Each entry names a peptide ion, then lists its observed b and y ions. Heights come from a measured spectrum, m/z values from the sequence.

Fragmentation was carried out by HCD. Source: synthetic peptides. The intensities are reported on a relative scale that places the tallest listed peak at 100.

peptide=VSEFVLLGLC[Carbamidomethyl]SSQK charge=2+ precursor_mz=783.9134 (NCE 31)
| 147.113 | 8.8 | "y1";
| 187.108 | 9.0 | "b2";
| 275.171 | 3.2 | "y2";
| 316.150 | 15.3 | "b3";
| 362.203 | 7.1 | "y3";
| 449.235 | 13.2 | "y4";
| 463.219 | 35.0 | "b4";
| 562.287 | 10.8 | "b5";
| 609.266 | 20.3 | "y5";
| 675.371 | 9.1 | "b6";
| 722.350 | 14.6 | "y6";
| 779.372 | 100.0 | "y7";
| 788.455 | 3.4 | "b7";
| 892.456 | 60.3 | "y8";
| 1005.540 | 63.1 | "y9";
| 1104.608 | 21.9 | "y10";
| 1251.677 | 9.6 | "y11";
| 1380.719 | 2.4 | "y12";
| 1467.751 | 2.2 | "y13"

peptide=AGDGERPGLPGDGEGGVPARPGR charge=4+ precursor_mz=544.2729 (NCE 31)
| 129.066 | 12.8 | "b2";
| 175.119 | 5.5 | "y1";
| 244.093 | 4.4 | "b3";
| 301.114 | 1.3 | "b4";
| 327.196 | 9.0 | "y6^2";
| 329.193 | 6.4 | "y3";
| 370.670 | 1.8 | "b8^2";
| 405.241 | 4.5 | "y8^2";
| 427.212 | 6.9 | "b9^2";
| 433.751 | 34.5 | "y9^2";
| 441.225 | 100.0 | "y14^3";
| 478.920 | 1.2 | "y15^3";
| 498.273 | 7.3 | "y10^2";
| 504.249 | 1.3 | "b11^2";
| 526.783 | 53.3 | "y11^2";
| 582.312 | 6.8 | "y18^3";
| 584.297 | 28.2 | "y12^2";
| 586.258 | 4.7 | "b6";
| 612.808 | 77.9 | "y13^2";
| 625.326 | 3.7 | "y19^3";
| 644.333 | 35.3 | "y20^3";
| 653.384 | 5.4 | "y6";
| 661.334 | 58.6 | "y14^2";
| 682.675 | 30.2 | "y21^3";
| 701.682 | 38.8 | "y22^3";
| 740.332 | 11.2 | "b8";
| 746.387 | 1.6 | "y16^2";
| 794.913 | 3.4 | "y17^2";
| 853.416 | 56.4 | "b9";
| 1007.490 | 1.8 | "b11"

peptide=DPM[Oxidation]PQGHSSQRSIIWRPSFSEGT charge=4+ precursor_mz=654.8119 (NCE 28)
| 120.066 | 64.8 | "y1";
| 177.087 | 23.2 | "y2";
| 213.087 | 15.8 | "b2";
| 360.122 | 10.4 | "b3";
| 613.311 | 11.6 | "y16^3";
| 720.691 | 9.4 | "y19^3";
| 724.315 | 6.9 | "y7";
| 742.029 | 7.9 | "b19^3";
| 753.042 | 100.0 | "y20^3";
| 771.039 | 7.8 | "b20^3";
| 802.054 | 26.2 | "y21^3";
| 814.054 | 19.3 | "b21^3";
| 833.061 | 27.5 | "b22^3";
| 834.405 | 6.4 | "y22^3";
| 875.947 | 8.1 | "y15^2";
| 919.463 | 15.7 | "y16^2"

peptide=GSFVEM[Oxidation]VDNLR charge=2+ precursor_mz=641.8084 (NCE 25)
| 145.061 | 1.2 | "b2";
| 175.119 | 7.0 | "y1";
| 288.203 | 7.9 | "y2";
| 292.129 | 27.5 | "b3";
| 382.192 | 2.0 | "y6^2";
| 391.198 | 18.6 | "b4";
| 402.246 | 10.4 | "y3";
| 446.713 | 7.0 | "y7^2";
| 496.247 | 18.5 | "y8^2";
| 517.273 | 30.2 | "y4";
| 520.240 | 7.3 | "b5";
| 569.782 | 25.7 | "y9^2";
| 613.298 | 2.3 | "y10^2";
| 616.341 | 25.7 | "y5";
| 667.276 | 5.6 | "b6";
| 763.377 | 42.2 | "y6";
| 766.344 | 5.8 | "b7";
| 881.371 | 2.1 | "b8";
| 892.419 | 100.0 | "y7";
| 991.488 | 30.9 | "y8";
| 995.414 | 0.9 | "b9";
| 1108.498 | 2.4 | "b10";
| 1138.556 | 3.1 | "y9"

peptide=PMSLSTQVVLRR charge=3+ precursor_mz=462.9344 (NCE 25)
| 175.119 | 2.6 | "y1";
| 229.101 | 9.4 | "b2";
| 316.133 | 2.5 | "b3";
| 479.793 | 8.2 | "y8^2";
| 536.335 | 7.6 | "y9^2";
| 579.851 | 100.0 | "y10^2";
| 606.842 | 1.5 | "b11^2";
| 645.372 | 57.6 | "y11^2"

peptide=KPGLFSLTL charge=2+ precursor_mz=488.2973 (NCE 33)
| 132.102 | 100.0 | "y1";
| 226.155 | 8.4 | "b2";
| 233.150 | 88.0 | "y2";
| 283.176 | 2.8 | "b3";
| 396.261 | 8.0 | "b4";
| 422.750 | 1.6 | "b8^2";
| 543.329 | 9.8 | "b5";
| 630.361 | 26.4 | "b6";
| 743.445 | 29.0 | "b7";
| 844.493 | 7.7 | "b8";
| 847.492 | 4.8 | "y8"

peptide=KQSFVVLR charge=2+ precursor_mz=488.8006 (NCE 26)
| 175.119 | 8.8 | "y1";
| 243.674 | 0.2 | "y4^2";
| 257.161 | 8.6 | "b2";
| 288.203 | 3.9 | "y2";
| 317.208 | 0.2 | "y5^2";
| 344.193 | 2.8 | "b3";
| 345.203 | 0.6 | "b6^2";
| 387.271 | 9.1 | "y3";
| 424.753 | 3.0 | "y7^2";
| 486.340 | 10.9 | "y4";
| 491.261 | 1.4 | "b4";
| 590.330 | 2.0 | "b5";
| 633.408 | 14.3 | "y5";
| 689.398 | 2.4 | "b6";
| 720.440 | 100.0 | "y6";
| 802.482 | 2.4 | "b7";
| 848.499 | 79.2 | "y7"

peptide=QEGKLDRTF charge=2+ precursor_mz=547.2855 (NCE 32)
| 166.086 | 65.2 | "y1";
| 258.108 | 15.9 | "b2";
| 267.134 | 6.3 | "y2";
| 390.224 | 7.7 | "y6^2";
| 418.735 | 25.7 | "y7^2";
| 423.235 | 31.4 | "y3";
| 464.746 | 19.7 | "b8^2";
| 483.256 | 10.0 | "y8^2";
| 651.346 | 100.0 | "y5";
| 779.441 | 9.3 | "y6";
| 836.462 | 91.1 | "y7";
| 965.505 | 10.4 | "y8"

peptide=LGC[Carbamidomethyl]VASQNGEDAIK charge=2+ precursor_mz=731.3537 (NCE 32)
| 147.113 | 14.0 | "y1";
| 171.113 | 10.5 | "b2";
| 260.197 | 7.4 | "y2";
| 331.143 | 100.0 | "b3";
| 331.234 | 12.5 | "y3";
| 430.212 | 5.7 | "b4";
| 437.717 | 0.4 | "y8^2";
| 446.261 | 14.7 | "y4";
| 481.233 | 0.5 | "y9^2";
| 501.249 | 4.6 | "b5";
| 516.751 | 0.5 | "y10^2";
| 566.286 | 0.9 | "y11^2";
| 575.304 | 3.5 | "y5";
| 588.281 | 1.2 | "b6";
| 632.325 | 15.6 | "y6";
| 646.301 | 2.4 | "y12^2";
| 716.340 | 1.1 | "b7";
| 746.368 | 22.7 | "y7";
| 830.383 | 0.4 | "b8";
| 874.427 | 9.4 | "y8";
| 887.404 | 1.0 | "b9";
| 961.458 | 57.9 | "y9";
| 1032.496 | 78.3 | "y10";
| 1131.564 | 19.9 | "y11";
| 1202.511 | 0.8 | "b12";
| 1291.595 | 1.7 | "y12";
| 1348.616 | 4.2 | "y13"

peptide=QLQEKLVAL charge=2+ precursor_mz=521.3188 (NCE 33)
| 132.102 | 91.3 | "y1";
| 203.139 | 100.0 | "y2";
| 242.150 | 20.7 | "b2";
| 302.207 | 3.8 | "y3";
| 370.208 | 7.9 | "b3";
| 370.719 | 2.4 | "b6^2";
| 455.771 | 9.1 | "b8^2";
| 543.386 | 13.6 | "y5";
| 627.346 | 10.0 | "b5";
| 672.429 | 15.0 | "y6";
| 740.430 | 22.6 | "b6";
| 800.488 | 16.5 | "y7";
| 839.499 | 11.4 | "b7";
| 910.536 | 6.2 | "b8";
| 913.572 | 3.3 | "y8"

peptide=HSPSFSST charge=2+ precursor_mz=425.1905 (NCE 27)
| 120.066 | 70.9 | "y1";
| 207.098 | 37.4 | "y2";
| 225.098 | 100.0 | "b2";
| 294.130 | 2.8 | "y3";
| 322.145 | 6.8 | "b6^2";
| 409.183 | 34.9 | "b4";
| 556.251 | 49.0 | "b5";
| 625.283 | 85.9 | "y6";
| 643.283 | 37.1 | "b6";
| 712.315 | 22.4 | "y7";
| 730.315 | 10.6 | "b7"

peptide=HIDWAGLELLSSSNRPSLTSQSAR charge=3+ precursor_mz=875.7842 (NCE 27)
| 175.119 | 4.2 | "y1";
| 251.150 | 50.7 | "b2";
| 366.177 | 16.3 | "b3";
| 552.257 | 7.0 | "b4";
| 623.294 | 12.5 | "b5";
| 739.371 | 10.3 | "y14^2";
| 793.399 | 3.9 | "b7";
| 795.913 | 4.2 | "y15^2";
| 852.455 | 10.6 | "y16^2";
| 916.977 | 12.1 | "y17^2";
| 922.442 | 4.8 | "b8";
| 946.495 | 4.3 | "y9";
| 973.519 | 5.2 | "y18^2";
| 1002.029 | 29.7 | "y19^2";
| 1037.548 | 26.6 | "y20^2";
| 1130.588 | 30.0 | "y21^2";
| 1188.101 | 100.0 | "y22^2";
| 1244.643 | 19.8 | "y23^2"